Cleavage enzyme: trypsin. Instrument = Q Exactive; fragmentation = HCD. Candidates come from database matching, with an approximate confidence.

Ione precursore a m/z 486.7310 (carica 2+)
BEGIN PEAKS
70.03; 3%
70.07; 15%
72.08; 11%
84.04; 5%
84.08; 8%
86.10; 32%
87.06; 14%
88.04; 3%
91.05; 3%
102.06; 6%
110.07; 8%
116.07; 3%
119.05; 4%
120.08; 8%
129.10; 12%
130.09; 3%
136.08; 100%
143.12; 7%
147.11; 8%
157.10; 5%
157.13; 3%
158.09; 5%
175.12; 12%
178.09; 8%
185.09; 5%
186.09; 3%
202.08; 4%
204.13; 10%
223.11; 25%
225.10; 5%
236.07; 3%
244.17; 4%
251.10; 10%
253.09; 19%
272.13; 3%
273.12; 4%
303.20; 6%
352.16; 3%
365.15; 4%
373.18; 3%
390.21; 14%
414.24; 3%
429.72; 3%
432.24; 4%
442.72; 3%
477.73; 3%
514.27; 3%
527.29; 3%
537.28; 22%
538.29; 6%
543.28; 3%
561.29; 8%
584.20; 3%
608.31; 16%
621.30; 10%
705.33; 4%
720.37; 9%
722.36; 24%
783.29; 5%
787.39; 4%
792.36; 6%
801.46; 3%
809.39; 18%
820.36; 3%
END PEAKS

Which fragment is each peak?
175.12 = y1, 390.21 = y3, 537.28 = y4, 608.31 = y5, 722.36 = y6, 809.39 = y7, 251.10 = b2, 365.15 = b3, 158.09 = y1-NH3, 272.13 = y2-NH3, 373.18 = y3-NH3, 705.33 = y6-NH3, 792.36 = y7-NH3, 223.11 = a2, 477.73 = p-H2O^2, 186.09 = int. NA, 202.08 = int. SN, 273.12 = int. SNA, 87.06 = immonium N, 120.08 = immonium F, 136.08 = immonium Y

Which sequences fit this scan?
YSNAFTNR (0.99)

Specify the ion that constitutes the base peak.
m/z: 136.08 | Ion: immonium Y | Description: the immonium ion of tyrosine

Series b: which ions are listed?
b2 and b3.

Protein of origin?
Dolichyl-diphosphooligosaccharide--protein glycosyltransferase subunit MAGT1 (Magt1, Q9CQY5), residues 106 to 113.